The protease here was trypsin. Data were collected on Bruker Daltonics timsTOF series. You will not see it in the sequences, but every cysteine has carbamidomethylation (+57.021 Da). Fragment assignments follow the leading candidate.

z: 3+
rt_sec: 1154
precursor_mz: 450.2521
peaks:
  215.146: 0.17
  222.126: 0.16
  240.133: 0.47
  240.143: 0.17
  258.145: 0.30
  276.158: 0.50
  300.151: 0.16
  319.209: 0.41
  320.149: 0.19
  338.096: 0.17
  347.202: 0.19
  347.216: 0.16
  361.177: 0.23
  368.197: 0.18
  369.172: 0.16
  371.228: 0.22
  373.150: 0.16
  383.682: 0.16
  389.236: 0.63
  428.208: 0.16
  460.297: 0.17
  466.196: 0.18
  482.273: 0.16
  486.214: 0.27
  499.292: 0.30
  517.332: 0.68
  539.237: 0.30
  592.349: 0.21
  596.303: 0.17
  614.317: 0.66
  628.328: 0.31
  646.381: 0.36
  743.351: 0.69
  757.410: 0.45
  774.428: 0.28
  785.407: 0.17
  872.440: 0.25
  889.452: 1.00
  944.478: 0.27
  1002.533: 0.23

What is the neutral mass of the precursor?
The m/z less the proton mass (1.00728), all multiplied by 3, is 1347.734 Da.

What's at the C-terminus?
K = lysine.

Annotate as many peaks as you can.
y(2) (276.158) | y(3) (389.236) | y(4) (517.332) | y(5) (646.381) | y(6) (774.428) | y(7) (889.452) | y(8) (1002.533) | b(3) (347.202) | b(4) (460.297) | y(2)-H2O (258.145) | y(3)-H2O (371.228) | y(6)-NH3 (757.410) | y(7)-NH3 (872.440) | a(3) (319.209) | internal AID (300.151) | internal AIDQ (428.208) | internal IDQE (486.214)

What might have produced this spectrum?
KFAIDQEKLEK, almost certain

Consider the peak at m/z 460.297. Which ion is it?
The peak at m/z 460.297 is the ion b(4), which here means the first 4 residues (KFAI), charge 1+.

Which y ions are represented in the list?
y2, y3, y4, y5, y6, y7 and y8.

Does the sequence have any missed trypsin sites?
Cleavage was missed after K1 and K8, for a total of 2.

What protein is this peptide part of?
Transaldolase B (talB, P0A871, Escherichia coli), residues 301 to 311.